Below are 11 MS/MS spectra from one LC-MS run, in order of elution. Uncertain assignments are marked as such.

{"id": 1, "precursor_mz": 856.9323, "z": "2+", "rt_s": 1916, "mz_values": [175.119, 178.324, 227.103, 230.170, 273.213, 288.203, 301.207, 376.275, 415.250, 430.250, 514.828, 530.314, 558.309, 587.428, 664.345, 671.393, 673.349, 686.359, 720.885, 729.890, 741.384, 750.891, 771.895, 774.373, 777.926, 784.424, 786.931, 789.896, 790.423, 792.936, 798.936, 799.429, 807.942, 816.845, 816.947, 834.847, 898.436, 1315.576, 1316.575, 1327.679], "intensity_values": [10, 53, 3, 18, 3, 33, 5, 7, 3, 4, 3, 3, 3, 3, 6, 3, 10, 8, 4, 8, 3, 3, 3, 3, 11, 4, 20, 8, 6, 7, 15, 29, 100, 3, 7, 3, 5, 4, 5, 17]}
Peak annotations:
175.119	y1
230.170	tag ion
273.213	a1
288.203	y2
301.207	b1
430.250	b2
530.314	a3
558.309	b3
664.345	b11-H3PO4(2+)
671.393	b4
720.885	b12-H3PO4(2+)
807.942	prec-H3PO4(2+)
1327.679	b11-H3PO4
Best match: (+229.16)-AEQLSAARSS(+79.97)DLR
ID confidence: 45%
Lower-ranked matches: (+229.16)-AEQLSAARS(+79.97)SDLR (30%); (+229.16)-AEQLS(+79.97)AARSSDLR (25%)
The doubt is over which residue is modified.
Measured neutral mass: 1711.850 Da

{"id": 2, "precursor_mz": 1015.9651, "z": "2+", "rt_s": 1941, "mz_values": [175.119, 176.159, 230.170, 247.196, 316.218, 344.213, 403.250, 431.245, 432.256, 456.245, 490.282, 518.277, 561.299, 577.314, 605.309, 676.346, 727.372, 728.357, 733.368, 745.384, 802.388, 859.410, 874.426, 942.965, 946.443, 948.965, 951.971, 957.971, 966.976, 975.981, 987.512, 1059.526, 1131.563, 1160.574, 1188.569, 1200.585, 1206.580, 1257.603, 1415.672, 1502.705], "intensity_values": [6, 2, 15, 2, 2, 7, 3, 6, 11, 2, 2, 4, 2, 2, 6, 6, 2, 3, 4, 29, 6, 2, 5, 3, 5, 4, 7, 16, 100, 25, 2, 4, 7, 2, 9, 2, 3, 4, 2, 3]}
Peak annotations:
175.119	y1
230.170	tag ion
316.218	a1
344.213	b1
403.250	a2
431.245	b2
432.256	y4
490.282	a3
518.277	b3
561.299	y5
577.314	a4
605.309	b4
676.346	b5
727.372	y7-H2O
728.357	y7-NH3
733.368	b6
745.384	y7
802.388	b7-H3PO4
859.410	b8-H3PO4
874.426	y8
946.443	b9-H3PO4
966.976	prec-H3PO4(2+)
987.512	y9
1059.526	b10-H3PO4
1131.563	y11
1188.569	b11-H3PO4
1200.585	y12-H3PO4
1257.603	y13-H3PO4
1415.672	y15-H3PO4
1502.705	y16-H3PO4
Best match: (+229.16)-NSSSAGS(+79.97)GSLEPSEGLSR
ID confidence: 98%
Bonds covered: 13 of 17 | Measured neutral mass: 2029.916 Da

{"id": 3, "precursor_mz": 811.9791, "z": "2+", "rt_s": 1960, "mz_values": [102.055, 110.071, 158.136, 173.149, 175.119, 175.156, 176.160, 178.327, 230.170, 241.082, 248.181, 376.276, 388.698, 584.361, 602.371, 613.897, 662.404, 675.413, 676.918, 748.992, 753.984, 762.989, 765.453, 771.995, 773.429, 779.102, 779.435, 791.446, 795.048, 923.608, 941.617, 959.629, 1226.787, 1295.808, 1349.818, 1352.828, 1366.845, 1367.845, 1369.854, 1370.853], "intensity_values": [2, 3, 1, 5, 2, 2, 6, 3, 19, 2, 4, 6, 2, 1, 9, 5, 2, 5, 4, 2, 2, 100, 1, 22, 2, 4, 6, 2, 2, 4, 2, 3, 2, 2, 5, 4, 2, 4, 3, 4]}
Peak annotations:
102.055	Imm-E
230.170	tag ion
376.276	y1
584.361	y3-H2O
602.371	y3
613.897	y7(2+)
762.989	prec-H3PO4(2+)
923.608	b5-H3PO4
941.617	y4-H2O
959.629	y4
1226.787	y7
Best match: (+229.16)-S(+79.97)GPIK(+229.16)PEK(+229.16)
ID confidence: 99%
Bonds covered: 4 of 7 | Measured neutral mass: 1621.944 Da

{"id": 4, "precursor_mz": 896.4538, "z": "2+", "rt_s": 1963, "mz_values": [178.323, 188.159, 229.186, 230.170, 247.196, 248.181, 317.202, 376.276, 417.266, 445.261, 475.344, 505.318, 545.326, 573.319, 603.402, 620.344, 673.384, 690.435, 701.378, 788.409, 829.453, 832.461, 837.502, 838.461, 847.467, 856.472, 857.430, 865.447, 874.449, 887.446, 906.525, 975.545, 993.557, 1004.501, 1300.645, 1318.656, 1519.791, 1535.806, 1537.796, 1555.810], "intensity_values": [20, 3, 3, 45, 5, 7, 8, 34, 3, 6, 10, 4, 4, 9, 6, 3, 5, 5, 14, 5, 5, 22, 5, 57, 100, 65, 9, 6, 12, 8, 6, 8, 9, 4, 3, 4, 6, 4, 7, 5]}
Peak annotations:
230.170	tag ion
317.202	b1
376.276	y1
417.266	a2
445.261	b2
475.344	y2
545.326	a3
573.319	b3
603.402	y3
673.384	a4
690.435	y4
701.378	b4
788.409	b5
837.502	y5
847.467	prec-H3PO4(2+)
857.430	b6-H3PO4
887.446	prec-H2O(2+)
906.525	y6-H3PO4
993.557	y7-H3PO4
1004.501	y6
1318.656	b10-H3PO4
Best match: (+229.16)-SQQQSS(+79.97)FSQVK(+229.16)
ID confidence: 98%
Bonds covered: 10 of 10 | Measured neutral mass: 1790.893 Da

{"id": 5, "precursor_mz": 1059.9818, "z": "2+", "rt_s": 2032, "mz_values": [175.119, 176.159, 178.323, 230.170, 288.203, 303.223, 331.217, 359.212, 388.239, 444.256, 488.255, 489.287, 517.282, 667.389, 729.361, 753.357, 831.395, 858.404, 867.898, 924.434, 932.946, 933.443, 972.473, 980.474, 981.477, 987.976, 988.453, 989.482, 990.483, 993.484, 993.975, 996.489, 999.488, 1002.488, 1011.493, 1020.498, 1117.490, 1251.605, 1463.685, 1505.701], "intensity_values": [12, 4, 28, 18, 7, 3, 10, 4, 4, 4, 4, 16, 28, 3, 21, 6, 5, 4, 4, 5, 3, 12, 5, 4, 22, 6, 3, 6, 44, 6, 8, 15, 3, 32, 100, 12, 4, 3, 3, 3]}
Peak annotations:
175.119	y1
230.170	tag ion
288.203	y2
303.223	a1
331.217	b1
388.239	b2
444.256	y4-H3PO4
489.287	a3
517.282	b3
729.361	b5
858.404	b6
Best match: (+229.16)-TGEPDEEEGTFRSS(+79.97)IR
ID confidence: 55%
Lower-ranked matches: (+229.16)-TGEPDEEEGTFRS(+79.97)SIR (35%); (+229.16)-TGEPDEEEGT(+79.97)FRSSIR (5%)
The doubt is over which residue is modified.
Measured neutral mass: 2117.949 Da

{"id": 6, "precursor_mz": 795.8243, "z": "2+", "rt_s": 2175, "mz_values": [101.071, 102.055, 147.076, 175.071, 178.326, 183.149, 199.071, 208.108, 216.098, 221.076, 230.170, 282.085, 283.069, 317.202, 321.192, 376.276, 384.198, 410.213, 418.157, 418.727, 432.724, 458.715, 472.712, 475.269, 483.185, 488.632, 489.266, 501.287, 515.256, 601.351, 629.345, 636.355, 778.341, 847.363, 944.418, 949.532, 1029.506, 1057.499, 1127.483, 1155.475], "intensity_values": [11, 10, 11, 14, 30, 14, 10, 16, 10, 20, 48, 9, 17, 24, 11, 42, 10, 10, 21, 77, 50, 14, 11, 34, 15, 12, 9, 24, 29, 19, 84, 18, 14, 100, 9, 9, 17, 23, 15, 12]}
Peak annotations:
101.071	Imm-Q
221.076	y2
230.170	tag ion
317.202	b1
418.157	y4-H2O
501.287	b3
601.351	a4
629.345	b4
778.341	b5
847.363	b6-H3PO4
944.418	b7-H3PO4
1057.499	b8-H3PO4
1127.483	a8
1155.475	b8
Best match: (+229.16)-SPSQC(+45.99)S(+79.97)PIQSSD
ID confidence: 99%
Bonds covered: 6 of 11 | Measured neutral mass: 1589.634 Da

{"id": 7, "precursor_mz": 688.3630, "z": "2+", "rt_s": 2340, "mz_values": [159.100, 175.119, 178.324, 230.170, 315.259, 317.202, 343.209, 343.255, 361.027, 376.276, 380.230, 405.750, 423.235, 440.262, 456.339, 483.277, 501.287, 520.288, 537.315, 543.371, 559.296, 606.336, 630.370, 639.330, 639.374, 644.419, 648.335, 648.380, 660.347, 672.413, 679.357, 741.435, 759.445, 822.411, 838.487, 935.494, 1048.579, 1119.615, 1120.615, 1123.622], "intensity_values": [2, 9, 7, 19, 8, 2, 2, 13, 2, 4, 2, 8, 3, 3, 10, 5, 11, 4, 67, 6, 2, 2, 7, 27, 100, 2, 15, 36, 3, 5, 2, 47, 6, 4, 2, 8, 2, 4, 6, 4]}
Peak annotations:
175.119	y1
230.170	tag ion
315.259	a1
343.209	y3
343.255	b1
423.235	y4-NH3
440.262	y4
456.339	b2
520.288	y5-NH3
537.315	y5
543.371	b3
606.336	y6-H3PO4
639.374	prec-H3PO4(2+)
644.419	a4
672.413	b4
679.357	prec-H2O(2+)
741.435	b5-H3PO4
822.411	y8-H3PO4
838.487	b6-H3PO4
935.494	y9-H3PO4
Best match: (+229.16)-ILSES(+79.97)PPPAR
ID confidence: 99%
Bonds covered: 8 of 9 | Measured neutral mass: 1374.711 Da

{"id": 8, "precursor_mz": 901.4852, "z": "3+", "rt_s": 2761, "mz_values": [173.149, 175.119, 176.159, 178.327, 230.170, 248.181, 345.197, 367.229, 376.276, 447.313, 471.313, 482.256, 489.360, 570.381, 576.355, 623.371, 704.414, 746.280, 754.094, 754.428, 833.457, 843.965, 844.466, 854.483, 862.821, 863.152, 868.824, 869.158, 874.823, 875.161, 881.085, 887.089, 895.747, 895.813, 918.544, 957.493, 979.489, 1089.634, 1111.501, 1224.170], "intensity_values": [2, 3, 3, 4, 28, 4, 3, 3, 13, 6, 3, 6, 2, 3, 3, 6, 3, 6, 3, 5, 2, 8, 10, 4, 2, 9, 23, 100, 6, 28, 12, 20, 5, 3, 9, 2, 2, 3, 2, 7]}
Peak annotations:
230.170	tag ion
345.197	b1
376.276	y1
489.360	y2
623.371	y9(2+)
843.965	y13(2+)
844.466	y13(2+) isotope
868.824	prec-H3PO4(3+)
895.813	prec-NH3(3+)
918.544	b4-H3PO4
1089.634	y8
Best match: (+229.16)-DK(+229.16)FS(+79.97)PTQDRPESSTVLK(+229.16)
ID confidence: 90%
Bonds covered: 6 of 16 | Measured neutral mass: 2701.434 Da

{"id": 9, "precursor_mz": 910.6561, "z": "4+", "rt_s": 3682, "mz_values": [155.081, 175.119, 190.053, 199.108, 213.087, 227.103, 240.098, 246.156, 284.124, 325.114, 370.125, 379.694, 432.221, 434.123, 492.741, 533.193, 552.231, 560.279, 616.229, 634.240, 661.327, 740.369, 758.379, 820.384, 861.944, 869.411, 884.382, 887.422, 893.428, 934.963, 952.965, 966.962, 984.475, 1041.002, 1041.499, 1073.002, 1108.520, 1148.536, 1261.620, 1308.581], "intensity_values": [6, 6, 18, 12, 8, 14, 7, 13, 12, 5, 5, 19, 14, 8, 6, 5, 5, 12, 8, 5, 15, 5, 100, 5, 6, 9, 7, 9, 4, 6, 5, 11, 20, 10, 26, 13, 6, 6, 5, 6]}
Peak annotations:
155.081	int. GP
175.119	y1
190.053	b1
199.108	int. PT
213.087	int. PD
227.103	int. PE
246.156	y2
284.124	int. PDA
370.125	b3-CH4SO
379.694	y7(2+)
432.221	y4
434.123	b3
492.741	y9(2+)
533.193	b4
560.279	y5
616.229	b5-H2O
634.240	b5
661.327	y6
740.369	y7-H2O
758.379	y7
820.384	b7-CH4SO
869.411	y8-H2O
884.382	b7
887.422	y8
893.428	b15(2+)
966.962	b16(2+)
984.475	y9
1041.499	y10
1073.002	b18(2+)
1108.520	b19(2+)
Best match: (+42.01)-M(+15.99)EDVTLHIVERPYSGFPDASS(+79.97)EGPEPTQGEAR
ID confidence: 55%
Lower-ranked matches: (+42.01)-M(+15.99)EDVTLHIVERPYSGFPDAS(+79.97)SEGPEPTQGEAR (40%)
The doubt is over which residue is modified.
Measured neutral mass: 3638.595 Da

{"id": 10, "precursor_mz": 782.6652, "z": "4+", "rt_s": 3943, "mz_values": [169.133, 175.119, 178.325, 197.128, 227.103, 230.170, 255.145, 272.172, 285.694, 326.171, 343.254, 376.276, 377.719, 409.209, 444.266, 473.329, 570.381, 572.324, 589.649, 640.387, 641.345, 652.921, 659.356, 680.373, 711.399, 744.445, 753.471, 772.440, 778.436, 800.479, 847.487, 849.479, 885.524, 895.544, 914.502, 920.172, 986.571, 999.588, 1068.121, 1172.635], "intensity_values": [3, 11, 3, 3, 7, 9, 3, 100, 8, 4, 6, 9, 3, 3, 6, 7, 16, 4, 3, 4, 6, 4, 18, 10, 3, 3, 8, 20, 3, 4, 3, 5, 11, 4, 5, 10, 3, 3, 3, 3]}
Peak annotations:
169.133	int. PV-CO
175.119	y1
197.128	int. PV
230.170	tag ion
255.145	y2-NH3
272.172	y2
409.209	int. DPVP
444.266	b2
572.324	b3
641.345	b4-H2O
659.356	b4
680.373	y6
744.445	a5
772.440	b5
885.524	b6
986.571	b7
999.588	b15-NH3(2+)
1172.635	b9
Best match: (+229.16)-VDQSILTGESVSVIK(+229.16)HT(+79.97)DPVPDPR
ID confidence: 40%
Lower-ranked matches: (+229.16)-VDQSILTGES(+79.97)VSVIK(+229.16)HTDPVPDPR (30%); (+229.16)-VDQSILTGESVS(+79.97)VIK(+229.16)HTDPVPDPR (30%)
The doubt is over which residue is modified.
Measured neutral mass: 3126.632 Da

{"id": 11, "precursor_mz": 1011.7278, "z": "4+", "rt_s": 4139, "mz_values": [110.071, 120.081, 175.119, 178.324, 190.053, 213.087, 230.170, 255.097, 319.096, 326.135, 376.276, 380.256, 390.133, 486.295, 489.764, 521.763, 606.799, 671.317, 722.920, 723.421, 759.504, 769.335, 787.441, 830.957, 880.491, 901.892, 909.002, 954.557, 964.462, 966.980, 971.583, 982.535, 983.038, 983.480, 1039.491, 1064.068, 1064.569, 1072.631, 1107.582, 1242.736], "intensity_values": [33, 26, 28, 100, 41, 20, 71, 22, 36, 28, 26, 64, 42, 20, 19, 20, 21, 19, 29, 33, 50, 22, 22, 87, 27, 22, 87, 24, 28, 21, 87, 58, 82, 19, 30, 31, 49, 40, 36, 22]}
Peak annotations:
110.071	Imm-H
120.081	Imm-F
175.119	y1
190.053	b1
213.087	int. PD
230.170	tag ion
255.097	b2-CH4SO
319.096	b2
326.135	b3-CH4SO
380.256	y4(2+)
390.133	b3
486.295	y6(2+)
521.763	b7(2+)
606.799	b9-H3PO4(2+)
671.317	b10-H3PO4(2+)
722.920	y11(2+)
723.421	y11(2+) isotope
759.504	y4
787.441	y12(2+)
830.957	y13(2+)
880.491	y14(2+)
909.002	y15(2+)
954.557	y6-NH3
964.462	y30(4+)
971.583	y6
982.535	y16(2+)
983.038	y16(2+) isotope
1064.068	y17(2+)
1064.569	y17(2+) isotope
1072.631	y7
1107.582	y18(2+)
1242.736	y9
Best match: (+42.01)-M(+15.99)EAAHSK(+229.16)S(+79.97)TEEC(+45.99)LSYFGVSETTGLTPDQVK(+229.16)R
ID confidence: 50%
Lower-ranked matches: (+42.01)-M(+15.99)EAAHSK(+229.16)ST(+79.97)EEC(+45.99)LSYFGVSETTGLTPDQVK(+229.16)R (25%); (+42.01)-M(+15.99)EAAHS(+79.97)K(+229.16)STEEC(+45.99)LSYFGVSETTGLTPDQVK(+229.16)R (20%)
The doubt is over which residue is modified.
Measured neutral mass: 4042.882 Da

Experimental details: The sample is from Mus musculus. Peptides were generated by digestion with trypsin. Note that the instrument was Orbitrap Fusion Lumos.